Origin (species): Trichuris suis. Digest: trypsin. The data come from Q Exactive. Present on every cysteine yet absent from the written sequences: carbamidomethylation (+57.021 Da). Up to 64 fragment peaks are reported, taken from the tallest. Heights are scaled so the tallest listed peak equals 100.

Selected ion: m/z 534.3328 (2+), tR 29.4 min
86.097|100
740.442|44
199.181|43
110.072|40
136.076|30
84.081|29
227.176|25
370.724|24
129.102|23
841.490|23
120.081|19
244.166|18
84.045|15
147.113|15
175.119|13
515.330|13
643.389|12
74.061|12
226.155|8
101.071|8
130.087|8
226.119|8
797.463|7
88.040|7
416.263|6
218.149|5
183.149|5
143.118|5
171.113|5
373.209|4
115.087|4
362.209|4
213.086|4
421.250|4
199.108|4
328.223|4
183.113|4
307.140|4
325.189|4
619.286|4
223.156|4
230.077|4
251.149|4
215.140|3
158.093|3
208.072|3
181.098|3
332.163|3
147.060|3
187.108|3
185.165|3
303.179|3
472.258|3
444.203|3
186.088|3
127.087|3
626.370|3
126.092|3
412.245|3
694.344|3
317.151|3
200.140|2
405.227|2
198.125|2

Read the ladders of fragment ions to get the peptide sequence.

The precursor m/z of 534.3328 at charge 2+ translates to a neutral mass of 1066.651 Da.

With water plus a proton (19.018) as the starting point, the y ladder from the C-terminus reads:
y1 175.119: +156.101 = R
y2 303.179: +128.060 = Q
y3 416.263: +113.084 = L/I
y4 515.330: +99.067 = V
y5 643.389: +128.059 = Q
y6 740.442: +97.053 = P
y7 841.490: +101.048 = T
Delta (MH+ - last y): 226.17 = perhaps L/I + L/I

b series, reading in from the N-terminus, initial value a proton (1.007):
b2 227.176: +226.169 = perhaps L/I + L/I
b3 328.223: +101.047 = T

The steps fix (226.169 Da)TPQVLQR, where a mass stands for residues that they leave open. Mass does not tell L from I, so L stands for either.

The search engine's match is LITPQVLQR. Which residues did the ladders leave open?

- LI: calculated 226.168, observed 226.169
Whole peptide: calculated 1066.650 Da, measured 1066.651.

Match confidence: 0.99
Fragment matches: imm(T) (74.061); imm(Q-NH3) (84.045); imm(L/I) (86.097); imm(Q) (101.071); y1-NH3 (158.093); int(TP-CO) (171.113); y1 (175.119); int(TP-H2O) (181.098); int(PQ-CO) (198.125); int(TP) (199.108); a2 (199.181); int(IT) (215.140); int(PQ) (226.119); b2 (227.176); y2 (303.179); int(PQV) (325.189); b3 (328.223); y6-NH3(2+) (362.209); y6(2+) (370.724); y7-H2O(2+) (412.245); y3 (416.263); y7(2+) (421.250); y4 (515.330); y5 (643.389); y6 (740.442); y7 (841.490)